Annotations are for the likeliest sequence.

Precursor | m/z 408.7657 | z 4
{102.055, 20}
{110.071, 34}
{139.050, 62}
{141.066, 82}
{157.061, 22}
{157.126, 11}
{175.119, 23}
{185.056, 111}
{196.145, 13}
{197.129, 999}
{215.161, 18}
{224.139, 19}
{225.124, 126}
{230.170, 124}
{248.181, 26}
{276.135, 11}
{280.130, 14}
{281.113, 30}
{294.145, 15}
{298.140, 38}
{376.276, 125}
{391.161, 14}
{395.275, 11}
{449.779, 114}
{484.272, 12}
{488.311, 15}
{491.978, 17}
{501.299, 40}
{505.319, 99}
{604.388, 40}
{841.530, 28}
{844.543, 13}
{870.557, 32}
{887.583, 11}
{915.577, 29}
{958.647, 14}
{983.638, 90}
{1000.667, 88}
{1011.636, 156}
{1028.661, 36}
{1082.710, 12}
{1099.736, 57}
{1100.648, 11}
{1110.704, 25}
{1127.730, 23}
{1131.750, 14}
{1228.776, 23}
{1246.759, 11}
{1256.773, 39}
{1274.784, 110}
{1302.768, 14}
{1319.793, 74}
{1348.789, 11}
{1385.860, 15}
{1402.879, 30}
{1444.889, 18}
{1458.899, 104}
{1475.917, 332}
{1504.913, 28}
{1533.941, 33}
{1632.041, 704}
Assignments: 376.276 -> y1, 505.319 -> y2, 604.388 -> y3, 1131.750 -> y6, 501.299 -> b2, 915.577 -> b4, 1028.661 -> b5, 1127.730 -> b6, 1256.773 -> b7, 1228.776 -> y7-18, 484.272 -> b2-17, 841.530 -> b3-17, 449.779 -> b4-17^2, 1011.636 -> b5-17, 1110.704 -> b6-17, 887.583 -> a4, 1000.667 -> a5, 1099.736 -> a6, 1632.041 -> precursor, 102.055 -> immonium E, 230.170 -> tag ion
Top candidate: [TMT6plex]-RDK[TMT6plex]GLVEK[TMT6plex]
Confidence: 99%
Modified residues: a TMT 6/10/11-plex tag on the N-terminus, a TMT 6/10/11-plex tag on K3 and a TMT 6/10/11-plex tag on K8
Chemical formula: C64[13C]12H133N16[15N]3O19
Calculated mass: 1631.0339 Da
Mass error: -0.1 ppm
Share of listed intensity explained: 40%
Protein's organism: Homo sapiens
Observed mass: 1631.034 Da
Order not fixed by the main ion series: R1-D2, K3-G4

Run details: The sample under study is from Homo sapiens. Pilot study mapping proteome and phosphoproteome changes in Barrett's esophagus lesions versus paired adjacent normal squamous tissue and biopsies from non-Barrett's patients. Two cohorts of ten biopsies each (discovery, deeply fractionated; validation, shallow) were TMT-multiplexed, with phosphopeptide enrichment. The sample: material: esophageal biopsy; multiplexed: Barrett's esophagus, paired adjacent normal and non-Barrett's control biopsies. The digestion used trypsin. Source instrument: Q Exactive HF-X. Fragment m/z values are singly charged equivalents where a charge could be assigned, and as recorded otherwise.